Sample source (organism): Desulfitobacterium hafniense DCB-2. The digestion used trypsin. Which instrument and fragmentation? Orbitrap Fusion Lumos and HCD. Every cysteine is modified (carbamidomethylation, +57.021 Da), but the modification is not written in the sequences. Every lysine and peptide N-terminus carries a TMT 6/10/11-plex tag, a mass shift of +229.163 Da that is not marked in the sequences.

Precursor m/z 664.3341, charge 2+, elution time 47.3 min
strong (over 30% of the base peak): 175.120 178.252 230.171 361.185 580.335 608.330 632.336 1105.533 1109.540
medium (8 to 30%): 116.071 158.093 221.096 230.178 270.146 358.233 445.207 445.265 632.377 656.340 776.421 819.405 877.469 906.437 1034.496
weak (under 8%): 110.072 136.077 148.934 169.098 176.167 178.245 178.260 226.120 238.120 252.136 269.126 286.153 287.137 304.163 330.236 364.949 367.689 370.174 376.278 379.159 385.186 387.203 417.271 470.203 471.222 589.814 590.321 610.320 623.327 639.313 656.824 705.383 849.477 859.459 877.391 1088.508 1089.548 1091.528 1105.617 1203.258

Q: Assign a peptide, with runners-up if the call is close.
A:
* QSYPATM[Oxidation]ER [very high, 99%]

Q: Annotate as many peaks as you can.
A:
136.077  imm(Y)
158.093  y1-17
175.120  y1
230.171  whole tag
252.136  internal PAT-18
270.146  internal PAT
286.153  y2-18
287.137  y2-17
304.163  y2
330.236  a1
358.233  b1
387.203  y3-64
417.271  a2
445.265  b2
580.335  a3
590.321  b3-18
608.330  b3
632.336  parent-64(2+)
656.340  y6-64
705.383  b4
776.421  b5
819.405  y7-64
849.477  a6
859.459  b6-18
877.469  b6
906.437  y8-64
1089.548  b8-64

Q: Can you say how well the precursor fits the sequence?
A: The calculated value is m/z 664.3293, and the resulting error is +7.2 ppm.